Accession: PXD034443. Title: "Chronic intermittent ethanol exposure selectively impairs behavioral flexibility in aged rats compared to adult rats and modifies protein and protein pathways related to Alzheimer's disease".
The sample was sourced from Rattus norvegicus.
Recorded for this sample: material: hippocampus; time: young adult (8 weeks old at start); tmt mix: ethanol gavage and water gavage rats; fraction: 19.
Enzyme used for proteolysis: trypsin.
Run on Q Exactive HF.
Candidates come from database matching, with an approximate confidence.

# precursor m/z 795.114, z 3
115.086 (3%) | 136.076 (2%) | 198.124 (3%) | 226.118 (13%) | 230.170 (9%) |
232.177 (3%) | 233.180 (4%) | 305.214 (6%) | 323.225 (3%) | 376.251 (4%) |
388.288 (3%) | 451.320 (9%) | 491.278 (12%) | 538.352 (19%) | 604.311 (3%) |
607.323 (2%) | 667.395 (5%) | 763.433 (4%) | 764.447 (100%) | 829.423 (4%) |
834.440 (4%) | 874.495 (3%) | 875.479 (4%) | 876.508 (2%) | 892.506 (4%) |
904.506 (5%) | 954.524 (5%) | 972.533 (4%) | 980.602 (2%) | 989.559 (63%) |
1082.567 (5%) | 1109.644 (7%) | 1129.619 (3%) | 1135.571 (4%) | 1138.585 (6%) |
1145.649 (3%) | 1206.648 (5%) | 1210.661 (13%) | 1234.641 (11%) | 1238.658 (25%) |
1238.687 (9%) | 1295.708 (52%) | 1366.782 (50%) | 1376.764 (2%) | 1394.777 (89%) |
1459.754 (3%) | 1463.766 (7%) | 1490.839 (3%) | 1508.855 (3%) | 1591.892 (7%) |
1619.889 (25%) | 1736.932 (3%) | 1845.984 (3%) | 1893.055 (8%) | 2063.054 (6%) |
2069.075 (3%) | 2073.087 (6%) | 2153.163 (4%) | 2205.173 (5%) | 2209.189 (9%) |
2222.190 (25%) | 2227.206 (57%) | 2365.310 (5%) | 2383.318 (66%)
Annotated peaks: 198.124 int PQ-CO, 226.118 int PQ, 305.214 intact tag, 376.251 b1, 451.320 y1, 491.278 b2, 538.352 y2, 667.395 y3, 764.447 y4, 874.495 y5-H2O, 875.479 y5-NH3, 892.506 y5, 972.533 y6-NH3, 980.602 b4, 989.559 y6, 1109.644 b5, 1145.649 y8, 1238.687 b6, 1295.708 b7, 1366.782 a8, 1376.764 b8-H2O, 1394.777 b8, 1591.892 a10, 1619.889 b10, 1845.984 b12, 1893.055 y12, 2383.318 prec
Possible sequences:
  [TMTpro]-ADGK[TMTpro]EEGVPQPESK[TMTpro], confident
Formula: C85[13C]21H174N20[15N]6O34 | Theoretical neutral mass: 2382.3212 Da | Matched intensity: 68% | Cleavages seen: 12 of 13 | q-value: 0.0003 | Measured neutral mass: 2382.320 Da | Residues the ladder does not order: G3-K4